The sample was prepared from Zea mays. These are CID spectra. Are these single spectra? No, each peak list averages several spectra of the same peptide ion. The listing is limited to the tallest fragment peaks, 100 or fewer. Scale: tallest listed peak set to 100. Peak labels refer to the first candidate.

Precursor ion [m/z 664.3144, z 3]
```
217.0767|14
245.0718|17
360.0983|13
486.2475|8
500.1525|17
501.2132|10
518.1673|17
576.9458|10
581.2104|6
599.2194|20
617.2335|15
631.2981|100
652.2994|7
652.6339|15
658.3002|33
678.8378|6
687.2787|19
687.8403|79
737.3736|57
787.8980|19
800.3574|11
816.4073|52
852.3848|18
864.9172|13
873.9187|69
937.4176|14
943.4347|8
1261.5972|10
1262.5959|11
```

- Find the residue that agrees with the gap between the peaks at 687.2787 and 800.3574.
  The match is leucine or isoleucine (L/I): gap 113.0787, residue mass 113.0841.

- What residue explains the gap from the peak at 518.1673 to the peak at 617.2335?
  Gap 99.0662: valine (V), residue mass 99.0684.

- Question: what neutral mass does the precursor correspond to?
  The expression (m/z − 1.00728) × 3 evaluates to 1989.921 Da.

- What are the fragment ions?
  y4 501.2132
y6 +AD 687.2787
y7 +I 800.3574
y8 +H 937.4176
y11 +PNI 1261.5972
y11^2 631.2981
y12^2 +L 687.8403
y13^2 +V 737.3736
y14^2 +T 787.8980
y15^2 +G 816.4073
y16^2 +D 873.9187
b2 +DE 245.0718
b3 +D 360.0983
b5 +GT 518.1673
b6 +V 617.2335
y12-H2O^2 678.8378
y16-H2O^2 864.9172
b5-H2O 500.1525
b6-H2O 599.2194
a2 217.0767
prec-H2O^3 658.3002
y11 13C 1262.5959

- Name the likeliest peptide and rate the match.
    DEDGTVLPNIHIADC(+57.02)GHK 99%

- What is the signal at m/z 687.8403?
  The peak at m/z 687.8403 is y12^2: the last 12 residues (LPNIHIADCGHK), charge 2+.